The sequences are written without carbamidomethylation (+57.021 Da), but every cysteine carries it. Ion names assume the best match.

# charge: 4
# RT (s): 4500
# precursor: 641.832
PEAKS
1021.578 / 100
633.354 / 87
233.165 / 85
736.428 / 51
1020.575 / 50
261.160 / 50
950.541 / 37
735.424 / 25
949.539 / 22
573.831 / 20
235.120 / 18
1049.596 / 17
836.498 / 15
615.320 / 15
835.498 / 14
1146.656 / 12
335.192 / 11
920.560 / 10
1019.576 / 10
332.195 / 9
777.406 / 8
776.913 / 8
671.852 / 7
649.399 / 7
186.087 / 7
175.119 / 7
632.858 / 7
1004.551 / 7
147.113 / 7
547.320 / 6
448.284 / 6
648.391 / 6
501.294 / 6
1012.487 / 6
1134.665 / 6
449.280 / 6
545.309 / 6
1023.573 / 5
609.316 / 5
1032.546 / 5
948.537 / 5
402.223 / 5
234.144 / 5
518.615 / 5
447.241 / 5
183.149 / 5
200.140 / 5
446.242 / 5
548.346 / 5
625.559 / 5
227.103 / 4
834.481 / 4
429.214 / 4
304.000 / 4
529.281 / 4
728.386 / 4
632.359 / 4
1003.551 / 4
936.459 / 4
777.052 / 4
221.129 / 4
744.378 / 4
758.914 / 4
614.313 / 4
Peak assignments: 147.11 (y1 +K); 936.46 (y9); 671.85 (y13(2+)); 728.39 (y14(2+) +I); 776.91 (y15(2+) +P); 1012.49 (b9)
Potential peptides:
1) VPLEELSEDPIVGHLGTSTEEGKK [60%]
Apparently also in the isolation window: FLANVSTVLTSK/2 at m/z 640.37, with 234.14 (y2); 261.16 (b2); 332.20 (b3); 335.19 (y3); 446.24 (b4); 545.31 (b5); 648.39 (y6); 735.42 (y7); 948.54 (y9); 1019.58 (y10)

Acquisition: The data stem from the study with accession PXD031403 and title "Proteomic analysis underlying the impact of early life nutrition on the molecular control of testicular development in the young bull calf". Organism of origin: Bos taurus. Protein digestion was performed with trypsin. Instrument = Q Exactive; fragmentation = HCD.